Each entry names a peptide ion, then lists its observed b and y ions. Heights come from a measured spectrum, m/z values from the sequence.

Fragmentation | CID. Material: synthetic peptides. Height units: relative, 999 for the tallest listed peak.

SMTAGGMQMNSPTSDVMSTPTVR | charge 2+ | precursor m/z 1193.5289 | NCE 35
> [472.288 999] <y4>
> [1290.636 810] <y12>
> [660.367 660] <y6>
> [791.408 540] <y7>
> [1377.668 451] <y13>
> [1491.711 353] <y14>
> [890.476 333] <y8>
> [998.450 298] <y19++>
> [1096.422 277] <b11>
> [573.336 261] <y5>
> [1622.751 255] <y15>
> [1009.390 251] <b10>
> [1005.503 241] <y9>
> [1092.535 222] <y10>
> [895.347 195] <b9>
> [1914.770 142] <b19>
> [1750.810 139] <y16>
> [1496.581 128] <b15>
> [746.359 97] <y14++>
> [1726.690 93] <b17>
> [1595.650 93] <b16>
> [1881.850 80] <y17>
> [1813.722 68] <b18>
> [764.307 60] <b8>
> [1381.554 50] <b14>
> [1033.969 42] <y20++>
> [636.248 40] <b7>
> [375.235 38] <y3>
> [1294.522 30] <b13>
> [505.208 30] <b6>
> [597.295 16] <y11++>
> [689.338 15] <y13++>

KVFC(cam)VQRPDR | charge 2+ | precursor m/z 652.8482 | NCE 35
> [1130.578 999] <b9>
> [1176.594 291] <y9>
> [588.801 242] <y9++>
> [539.267 211] <y8++>
> [634.338 204] <b5>
> [918.498 180] <b7>
> [387.199 108] <y3>
> [535.270 46] <b4>
> [543.300 44] <y4>
> [465.732 34] <y7++>
> [762.397 34] <b6>
> [508.279 24] <b8++>
> [228.171 21] <b2>
> [770.427 20] <y6>
> [375.239 16] <b3>
> [1077.526 16] <y8>
> [459.753 15] <b7++>
> [930.457 14] <y7>
> [385.717 13] <y6++>
> [1015.551 8] <b8>
> [671.358 7] <y5>
> [290.146 5] <y2>
> [336.183 2] <y5++>

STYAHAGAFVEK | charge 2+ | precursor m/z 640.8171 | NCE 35
> [858.447 999] <y8>
> [721.388 963] <y7>
> [631.283 949] <b6>
> [546.777 881] <y10++>
> [650.351 616] <y6>
> [429.727 506] <y8++>
> [929.484 388] <y9>
> [560.246 367] <b5>
> [465.246 282] <y9++>
> [1134.521 275] <b11>
> [1005.479 269] <b10>
> [906.410 213] <b9>
> [597.301 143] <y11++>
> [522.292 139] <y4>
> [352.150 133] <b3>
> [276.155 132] <y2>
> [1092.547 132] <y10>
> [375.224 128] <y3>
> [759.342 105] <b8>
> [593.329 104] <y5>
> [423.187 97] <b4>
> [688.305 56] <b7>
> [567.764 16] <b11++>
> [361.198 16] <y7++>
> [316.145 11] <b6++>
> [503.243 7] <b10++>
> [189.087 6] <b2>
> [453.709 4] <b9++>
> [380.175 2] <b8++>
> [1193.595 2] <y11>

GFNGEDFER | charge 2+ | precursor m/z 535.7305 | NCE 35
> [866.364 999] <y7>
> [433.686 922] <y7++>
> [752.321 878] <y6>
> [566.257 539] <y4>
> [695.299 256] <y5>
> [205.097 246] <b2>
> [451.230 208] <y3>
> [304.162 140] <y2>
> [319.140 130] <b3>
> [505.204 107] <b5>
> [376.162 102] <b4>
> [175.119 82] <y1>
> [620.231 75] <b6>
> [896.342 73] <b8>
> [767.299 38] <b7>
> [507.220 34] <y8++>
> [348.153 12] <y5++>

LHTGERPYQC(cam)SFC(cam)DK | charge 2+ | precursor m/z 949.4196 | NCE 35
> [876.367 999] <b14++>
> [824.348 542] <y13++>
> [1204.476 302] <y9>
> [1082.538 270] <b9>
> [694.363 251] <b6>
> [816.302 241] <y6>
> [1476.669 225] <b12>
> [892.878 205] <y14++>
> [1360.577 198] <y10>
> [656.271 178] <y5>
> [818.853 168] <b13++>
> [422.170 165] <y3>
> [1546.641 137] <y12>
> [1647.689 134] <y13>
> [569.239 108] <y4>
> [738.838 85] <b12++>
> [538.262 83] <b5>
> [1242.568 72] <b10>
> [1329.600 72] <b11>
> [954.479 68] <b8>
> [1751.726 63] <b14>
> [665.304 54] <b11++>
> [352.198 52] <b3>
> [1636.699 39] <b13>
> [621.788 37] <b10++>
> [773.824 32] <y12++>
> [791.416 31] <b7>
> [745.314 23] <y11++>
> [1107.423 18] <y8>
> [680.792 12] <y10++>
> [541.773 12] <b9++>
> [409.219 11] <b4>
> [1489.620 10] <y11>
> [472.684 4] <y7++>
> [396.212 2] <b7++>